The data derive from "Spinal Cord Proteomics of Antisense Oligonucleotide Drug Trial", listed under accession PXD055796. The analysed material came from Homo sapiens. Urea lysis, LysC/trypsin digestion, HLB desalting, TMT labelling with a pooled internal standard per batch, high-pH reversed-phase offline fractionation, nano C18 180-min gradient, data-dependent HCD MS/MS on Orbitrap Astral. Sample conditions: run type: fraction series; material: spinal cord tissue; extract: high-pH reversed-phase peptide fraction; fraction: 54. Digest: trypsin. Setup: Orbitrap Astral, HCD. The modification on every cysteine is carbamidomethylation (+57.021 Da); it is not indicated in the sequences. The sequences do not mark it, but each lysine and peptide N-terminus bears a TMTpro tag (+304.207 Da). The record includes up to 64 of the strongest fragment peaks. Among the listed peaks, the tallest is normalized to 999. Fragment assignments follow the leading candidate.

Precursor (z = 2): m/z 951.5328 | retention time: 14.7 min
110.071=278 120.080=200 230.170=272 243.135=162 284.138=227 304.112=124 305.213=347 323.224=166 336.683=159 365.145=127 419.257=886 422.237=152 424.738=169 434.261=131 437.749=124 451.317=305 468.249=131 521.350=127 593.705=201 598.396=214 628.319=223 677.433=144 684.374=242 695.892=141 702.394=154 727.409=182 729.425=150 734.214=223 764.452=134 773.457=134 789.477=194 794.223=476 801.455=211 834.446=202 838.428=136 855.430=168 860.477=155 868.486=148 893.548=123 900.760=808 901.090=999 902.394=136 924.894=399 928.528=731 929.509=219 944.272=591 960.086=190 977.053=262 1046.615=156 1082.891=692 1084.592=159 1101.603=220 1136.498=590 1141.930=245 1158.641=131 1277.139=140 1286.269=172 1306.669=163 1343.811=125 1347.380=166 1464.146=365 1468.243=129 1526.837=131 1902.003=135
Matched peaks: 120.08 [imm F]; 305.21 [whole tag]; 419.26 [b1]; 451.32 [y1]; 598.40 [y2]; 684.37 [b3-H2O]; 702.39 [b3]; 729.43 [y3]; 773.46 [a4]; 801.46 [b4]; 860.48 [y4]; 929.51 [b5]; 1084.59 [y6-NH3]; 1101.60 [y6]
Candidates, best first:
  NPWVQIMMFK (prob. 99%)
Chemical formula: C77[13C]14H142N16[15N]4O19S2
Calculated monoisotopic mass: 1901.0553 Da
Mass error: -2.2 ppm
Share of listed intensity explained: 22%
Precursor neutral mass: 1901.051 Da
Stretches of unproven order: P2-W3